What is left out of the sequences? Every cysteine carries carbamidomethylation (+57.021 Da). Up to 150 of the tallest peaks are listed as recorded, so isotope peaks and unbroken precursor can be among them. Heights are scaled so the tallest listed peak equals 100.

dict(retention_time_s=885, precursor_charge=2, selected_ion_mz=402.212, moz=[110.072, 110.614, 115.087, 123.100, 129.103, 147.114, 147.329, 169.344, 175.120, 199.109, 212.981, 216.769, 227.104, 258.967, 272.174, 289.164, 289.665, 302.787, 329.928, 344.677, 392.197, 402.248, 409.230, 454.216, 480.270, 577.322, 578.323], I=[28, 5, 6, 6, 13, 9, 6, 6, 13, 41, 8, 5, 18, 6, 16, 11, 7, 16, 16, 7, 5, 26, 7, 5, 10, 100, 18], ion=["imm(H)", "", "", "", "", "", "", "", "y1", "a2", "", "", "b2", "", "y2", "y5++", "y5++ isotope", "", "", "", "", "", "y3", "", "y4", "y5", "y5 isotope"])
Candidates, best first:
  PEPAHPR, probability 99%
Modifications: none
Calculated mass: 802.4086 Da
Bond coverage: 5 of 6
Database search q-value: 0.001
Order not fixed by the main ion series: P1-E2

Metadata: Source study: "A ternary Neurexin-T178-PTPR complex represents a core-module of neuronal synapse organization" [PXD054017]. Organisms in this study: Mus musculus and Rattus norvegicus. Protein cleavage by trypsin. Spectra were acquired by HCD fragmentation.